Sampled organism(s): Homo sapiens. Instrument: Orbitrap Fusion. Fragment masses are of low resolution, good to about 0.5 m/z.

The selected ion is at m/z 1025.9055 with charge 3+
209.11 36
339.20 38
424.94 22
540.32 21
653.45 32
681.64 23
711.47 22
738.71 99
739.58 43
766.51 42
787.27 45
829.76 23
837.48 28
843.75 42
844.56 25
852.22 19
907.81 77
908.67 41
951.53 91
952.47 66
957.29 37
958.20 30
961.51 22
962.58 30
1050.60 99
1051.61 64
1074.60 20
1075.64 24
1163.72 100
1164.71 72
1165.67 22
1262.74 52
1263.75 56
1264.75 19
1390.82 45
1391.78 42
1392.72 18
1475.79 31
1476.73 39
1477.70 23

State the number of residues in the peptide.
28 amino acid residues.

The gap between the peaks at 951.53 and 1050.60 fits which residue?
gap=99.07; residue=valine (V); residue mass=99.07

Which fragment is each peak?
1163.72  y(11)
738.71  b(13)^2
1050.60  y(10)
951.53  y(9)
907.81  b(16)^2 or y(25)^3
1164.71  y(11) 13C
952.47  y(9) 13C
1051.61  y(10) 13C
1262.74  y(12)
1390.82  y(13)
787.27  b(14)^2
766.51  y(7)
1391.78  y(13) 13C
843.75  b(15)^2
339.20  y(3)
957.29  b(17)^2
209.11  b(2)
653.45  y(6)
1475.79  b(13)
837.48  y(8)
681.64  b(12)^2
711.47  b(6)
961.51  b(8)
424.94  b(7)^2
540.32  y(5)
1074.60  b(9)

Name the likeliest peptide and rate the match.
HAFEIIHLLTGENPLQVLVNAIINSGPR[Label:13C(6)15N(4)], 99%

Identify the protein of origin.
Small ribosomal subunit protein uS7 (RPS5, P46782), residues 95 to 122.